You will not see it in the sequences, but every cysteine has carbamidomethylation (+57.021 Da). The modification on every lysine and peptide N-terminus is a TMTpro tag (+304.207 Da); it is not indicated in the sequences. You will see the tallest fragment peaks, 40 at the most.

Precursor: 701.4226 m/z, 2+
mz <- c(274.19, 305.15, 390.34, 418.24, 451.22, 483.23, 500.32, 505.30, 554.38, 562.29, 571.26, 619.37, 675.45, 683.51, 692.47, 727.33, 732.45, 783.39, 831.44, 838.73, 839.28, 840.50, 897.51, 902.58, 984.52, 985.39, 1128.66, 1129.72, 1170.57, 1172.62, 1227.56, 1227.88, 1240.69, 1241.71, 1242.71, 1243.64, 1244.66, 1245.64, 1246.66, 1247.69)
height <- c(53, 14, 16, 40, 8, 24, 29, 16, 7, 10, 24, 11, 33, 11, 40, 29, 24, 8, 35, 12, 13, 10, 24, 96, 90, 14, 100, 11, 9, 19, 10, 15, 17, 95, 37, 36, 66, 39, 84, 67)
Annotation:
mz,ion
274.19,y2+ +VR
500.32,y4+ +PE
571.26,y5+ +A
727.33,y7+ +GV
840.50,y8+ +L
897.51,y9+ +G
984.52,y10+ +S
418.24,b1+ +L
505.30,b2+ +S
562.29,b3+ +G
675.45,b4+ +L
732.45,b5+ +G
831.44,b6+ +V
902.58,b7+ +A
1128.66,b9+ +PE
483.23,y4-NH3+
554.38,y5-NH3+
390.34,a1+
692.47,precursor-H2O++
985.39,y10+ M+1
1129.72,b9+ M+1
Top candidate: LSGLGVAPEVR (0.99)
Molecular formula: C56[13C]7H109N15[15N]2O18 | Calculated monoisotopic mass: 1400.8312 Da | Share of listed intensity explained: 56% | Bond coverage: 8 of 10 | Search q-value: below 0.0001 | Protein: non-specific serine/threonine protein kinase (KY5_2389c, A0A291Q7F2) | Location: 294-304 | Protein's organism: Streptomyces formicae | Precursor neutral mass: 1400.831 Da | Residues the ladder does not order: P8-E9, V10-R11

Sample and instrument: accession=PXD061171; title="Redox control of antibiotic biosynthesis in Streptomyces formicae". The sample material stems from Streptomyces formicae. Conditions of this sample: material: whole-cell biomass; medium: SFM agar; time: 5 days growth. The proteins had been digested by trypsin. For these measurements the instrument was Orbitrap Eclipse and fragmentation was done by CID. MS2 resolution: low (0.5 m/z tolerance).